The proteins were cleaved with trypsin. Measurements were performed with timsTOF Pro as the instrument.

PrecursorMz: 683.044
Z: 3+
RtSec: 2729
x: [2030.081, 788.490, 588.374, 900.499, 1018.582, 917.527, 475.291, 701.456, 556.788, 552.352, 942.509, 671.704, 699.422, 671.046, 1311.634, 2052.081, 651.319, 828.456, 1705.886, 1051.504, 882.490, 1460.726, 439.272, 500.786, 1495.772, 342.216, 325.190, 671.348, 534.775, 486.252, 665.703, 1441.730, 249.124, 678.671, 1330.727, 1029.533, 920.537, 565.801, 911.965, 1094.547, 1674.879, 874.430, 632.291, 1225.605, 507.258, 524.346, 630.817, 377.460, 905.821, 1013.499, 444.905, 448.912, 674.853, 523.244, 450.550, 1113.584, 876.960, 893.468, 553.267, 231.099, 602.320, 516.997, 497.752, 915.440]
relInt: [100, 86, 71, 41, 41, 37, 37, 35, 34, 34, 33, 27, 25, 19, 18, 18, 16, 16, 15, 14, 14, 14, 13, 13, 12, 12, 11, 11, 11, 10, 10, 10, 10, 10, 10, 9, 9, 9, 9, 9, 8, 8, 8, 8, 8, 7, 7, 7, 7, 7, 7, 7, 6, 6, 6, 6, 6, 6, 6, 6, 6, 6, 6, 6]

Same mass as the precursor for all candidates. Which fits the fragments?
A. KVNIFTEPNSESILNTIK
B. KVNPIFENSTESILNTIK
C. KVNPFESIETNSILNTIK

Result: B, KVNPIFENSTESILNTIK.

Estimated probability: 99%
Peak labels: TE internal 231.099; b3-17 325.190; b3 342.216; b4 439.272; y4 475.291; y9-18^2 500.786; b5 552.352; b10-18^2 556.788; b10^2 565.801; y5 588.374; y12^2 674.853; b6 699.422; y6 701.456; y7 788.490; b7 828.456; y8-17 900.499; y8 917.527; b8 942.509; y9 1018.582; b9 1029.533; b13-18 1441.730; y13 1495.772; y15 1705.886